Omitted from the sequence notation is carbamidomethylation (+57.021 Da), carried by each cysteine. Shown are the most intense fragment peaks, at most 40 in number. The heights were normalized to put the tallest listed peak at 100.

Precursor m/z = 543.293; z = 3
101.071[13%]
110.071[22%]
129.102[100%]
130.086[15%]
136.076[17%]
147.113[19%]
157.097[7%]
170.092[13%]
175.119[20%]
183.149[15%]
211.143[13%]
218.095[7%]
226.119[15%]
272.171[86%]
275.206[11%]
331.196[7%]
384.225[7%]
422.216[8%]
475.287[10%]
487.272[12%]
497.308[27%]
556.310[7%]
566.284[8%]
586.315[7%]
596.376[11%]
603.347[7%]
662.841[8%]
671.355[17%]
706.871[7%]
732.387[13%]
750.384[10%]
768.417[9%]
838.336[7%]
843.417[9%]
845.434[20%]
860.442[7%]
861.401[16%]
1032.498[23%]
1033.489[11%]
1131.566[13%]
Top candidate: KSAPIVGDQEQAEKK 99%
Mods: none
Molecular formula: C69H118N20O25
Matched intensity: 55%
Protein match: A-kinase anchor protein 3 (AKAP3, O75969)
Observed mass: 1626.857 Da
Ion assignments: immonium Q at 101.071; y1-H2O at 129.102; y1-NH3 at 130.086; y1 at 147.113; y2 at 275.206; b4 at 384.225; y7-NH3++ at 422.216; y4 at 475.287; b5 at 497.308; y10++ at 566.284; y5-NH3 at 586.315; b6 at 596.376; y5 at 603.347; y12-NH3++ at 662.841; y12++ at 671.355; y13++ at 706.871; y6 at 732.387; y14++ at 750.384; b8 at 768.417; y7-NH3 at 843.417; y7 at 860.442; y9 at 1032.498; y10 at 1131.566

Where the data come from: The material is from Homo sapiens. Recorded for this sample: material: ejaculated spermatozoa. Fragmentation type: HCD.